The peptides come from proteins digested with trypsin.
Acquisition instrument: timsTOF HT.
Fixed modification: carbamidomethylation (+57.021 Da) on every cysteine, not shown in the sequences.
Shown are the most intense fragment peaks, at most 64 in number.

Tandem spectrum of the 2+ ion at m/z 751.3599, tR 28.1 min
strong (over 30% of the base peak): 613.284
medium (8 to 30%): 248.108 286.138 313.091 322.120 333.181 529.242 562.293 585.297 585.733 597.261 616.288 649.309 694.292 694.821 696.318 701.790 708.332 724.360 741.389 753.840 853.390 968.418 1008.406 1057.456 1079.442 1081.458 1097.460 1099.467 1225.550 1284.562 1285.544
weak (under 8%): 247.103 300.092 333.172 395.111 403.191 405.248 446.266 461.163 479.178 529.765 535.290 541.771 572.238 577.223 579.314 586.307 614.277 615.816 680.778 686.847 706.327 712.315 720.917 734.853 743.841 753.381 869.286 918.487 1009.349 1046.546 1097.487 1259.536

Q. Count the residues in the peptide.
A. It contains 12 residues.

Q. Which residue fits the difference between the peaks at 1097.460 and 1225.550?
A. The match is lysine (K): gap 128.090, residue mass 128.095.

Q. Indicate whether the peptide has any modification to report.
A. No, none to report.

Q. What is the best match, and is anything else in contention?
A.
1. LYKEDEYDLDAK (confidence 99%)

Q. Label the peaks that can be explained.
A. y3+ = 333.18 | b3+ = 405.25 | y4+ = 446.27 | y10++ = 613.28 | b5+ = 649.31 | y11++ = 694.82 | y6-H2O+ = 706.33 | y6+ = 724.36 | y7+ = 853.39 | y8+ = 968.42 | y9-H2O+ = 1079.44 | y9+ = 1097.46 | y10+ = 1225.55 | b10+ = 1284.56

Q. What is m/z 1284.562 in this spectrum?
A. You are looking at b10+ at m/z 1284.562, which corresponds to the first 10 residues (LYKEDEYDLD), charge 1+.

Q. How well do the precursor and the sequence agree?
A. Theoretical m/z 751.3565; mass error +4.6 ppm.